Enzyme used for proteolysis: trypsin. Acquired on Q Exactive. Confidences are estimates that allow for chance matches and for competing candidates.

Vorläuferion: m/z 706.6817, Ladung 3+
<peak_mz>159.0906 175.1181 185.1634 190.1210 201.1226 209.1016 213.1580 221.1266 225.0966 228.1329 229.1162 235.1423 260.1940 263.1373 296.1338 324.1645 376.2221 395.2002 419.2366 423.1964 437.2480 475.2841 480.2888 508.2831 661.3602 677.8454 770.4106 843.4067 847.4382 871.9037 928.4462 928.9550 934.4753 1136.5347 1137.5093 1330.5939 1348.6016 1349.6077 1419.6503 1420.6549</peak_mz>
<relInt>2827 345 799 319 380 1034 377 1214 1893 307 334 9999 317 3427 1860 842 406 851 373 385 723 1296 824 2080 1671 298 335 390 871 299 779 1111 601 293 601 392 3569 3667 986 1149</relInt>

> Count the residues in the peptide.
Its length is 18 residues.

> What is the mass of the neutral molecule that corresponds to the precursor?
The m/z less the proton mass (1.00728), all multiplied by 3, is 2117.023 Da.

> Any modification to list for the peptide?
No, none.

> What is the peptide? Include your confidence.
YVLVSHAPDSDSWWNTIK
Conf.: near certain

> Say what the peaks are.
260.1940 y(2) | 661.3602 y(5) | 847.4382 y(6) | 934.4753 y(7) | 1136.5347 y(9) | 1348.6016 y(11) | 1419.6503 y(12) | 871.9037 y(15)^2 | 928.4462 y(16)^2 | 263.1373 b(2) | 376.2221 b(3) | 475.2841 b(4) | 770.4106 b(7) | 1330.5939 y(11)-H2O | 235.1423 a(2) | 185.1634 internal VL-CO | 209.1016 internal HA | 213.1580 internal VL | 225.0966 internal SH | 296.1338 internal SHA | 324.1645 internal VSH | 395.2002 internal VSHA | 437.2480 internal LVSH | 159.0906 immonium W | 928.9550 y(16)^2 M+1 | 1349.6077 y(11) M+1 | 1420.6549 y(12) M+1

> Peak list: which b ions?
b2, b3, b4 and b7.

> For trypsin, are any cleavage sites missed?
No missed cleavages.

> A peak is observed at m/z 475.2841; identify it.
Peak m/z 475.2841 -> b(4): the first 4 residues (YVLV), charge 1+.

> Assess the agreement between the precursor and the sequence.
Theory gives m/z 706.6812; the error is then +0.7 ppm.